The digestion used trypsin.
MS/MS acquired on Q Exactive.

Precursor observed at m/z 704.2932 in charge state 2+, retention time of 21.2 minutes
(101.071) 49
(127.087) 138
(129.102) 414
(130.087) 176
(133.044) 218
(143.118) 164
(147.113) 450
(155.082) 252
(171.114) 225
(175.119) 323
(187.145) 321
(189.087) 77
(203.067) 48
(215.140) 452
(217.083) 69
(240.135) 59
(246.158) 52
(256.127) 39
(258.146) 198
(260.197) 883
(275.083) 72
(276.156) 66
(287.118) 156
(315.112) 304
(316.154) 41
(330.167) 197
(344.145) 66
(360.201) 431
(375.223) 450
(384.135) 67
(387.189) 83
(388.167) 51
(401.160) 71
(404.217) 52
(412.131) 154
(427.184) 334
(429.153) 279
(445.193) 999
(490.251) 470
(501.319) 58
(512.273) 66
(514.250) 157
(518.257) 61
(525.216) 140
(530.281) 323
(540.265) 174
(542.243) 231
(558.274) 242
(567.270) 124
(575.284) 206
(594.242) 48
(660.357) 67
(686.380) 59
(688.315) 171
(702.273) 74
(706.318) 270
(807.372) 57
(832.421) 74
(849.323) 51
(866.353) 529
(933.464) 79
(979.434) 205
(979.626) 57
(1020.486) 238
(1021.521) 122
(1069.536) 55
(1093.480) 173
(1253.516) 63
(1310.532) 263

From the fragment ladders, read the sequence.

The precursor m/z of 704.2932 at charge 2+ translates to a neutral mass of 1406.572 Da.

The y ladder begins at 19.018 (water plus a proton) and is read from the C-terminus:
y1 147.113: +128.095 = K
y2 276.156: +129.043 = E
y3 404.217: +128.061 = Q
y4 518.257: +114.040 = N
y5 575.284: +57.027 = G
y6 706.318: +131.034 = M
y7 866.353: +160.035 = C(+57.02)
y8 979.434: +113.081 = L/I
y9 1093.480: +114.046 = N
y10 1253.516: +160.036 = C(+57.02)
y11 1310.532: +57.016 = G
Interval from the last y ion to the full peptide (MH+): 97.05 = P

From a start of one proton (1.007), the b ions read from the N-terminal end:
b2 155.082: +154.075 = a gap consistent with G + P
b3 315.112: +160.030 = C(+57.02)
b4 429.153: +114.041 = N
b5 542.243: +113.090 = L/I
b6 702.273: +160.030 = C(+57.02)

Match = PGC(cam)NLC(cam)MGNQEK, mass (calc.) = 1406.574 Da. The masses do not tell L from I, so that choice is not read from the ladders.

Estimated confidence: firm, 99%
Matched peaks: 101.071 -> immonium Q, 127.087 -> a2, 129.102 -> y1-18, 130.087 -> y1-17, 133.044 -> immonium C(cam), 147.113 -> y1, 155.082 -> b2, 258.146 -> y2-18, 276.156 -> y2, 287.118 -> a3, 315.112 -> b3, 387.189 -> y3-17, 388.167 -> internal C(cam)NL, 401.160 -> a4, 404.217 -> y3, 412.131 -> b4-17, 429.153 -> b4, 514.250 -> a5, 518.257 -> y4, 525.216 -> b5-17, 542.243 -> b5, 575.284 -> y5, 688.315 -> y6-18, 702.273 -> b6, 706.318 -> y6, 849.323 -> y7-17, 866.353 -> y7, 979.434 -> y8, 1093.480 -> y9, 1253.516 -> y10, 1310.532 -> y11